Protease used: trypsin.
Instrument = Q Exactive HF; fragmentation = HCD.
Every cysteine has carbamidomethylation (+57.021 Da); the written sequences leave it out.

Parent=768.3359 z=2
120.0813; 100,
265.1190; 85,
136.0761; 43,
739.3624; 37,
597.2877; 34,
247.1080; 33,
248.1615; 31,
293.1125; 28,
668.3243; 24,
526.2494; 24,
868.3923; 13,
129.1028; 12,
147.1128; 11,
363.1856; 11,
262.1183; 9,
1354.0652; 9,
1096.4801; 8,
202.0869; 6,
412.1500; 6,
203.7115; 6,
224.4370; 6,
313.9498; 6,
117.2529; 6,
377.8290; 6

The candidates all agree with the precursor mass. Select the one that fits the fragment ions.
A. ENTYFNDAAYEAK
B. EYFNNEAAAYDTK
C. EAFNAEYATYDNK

Choice B (EYFNNEAAAYDTK).

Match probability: 99%
Assignments: [(120.0813, "imm(F)"), (265.1190, "a2"), (136.0761, "imm(Y)"), (739.3624, "y7"), (597.2877, "y5"), (248.1615, "y2"), (293.1125, "b2"), (668.3243, "y6"), (526.2494, "y4"), (129.1028, "y1-H2O"), (147.1128, "y1"), (363.1856, "y3"), (262.1183, "internal FN"), (1096.4801, "y10")]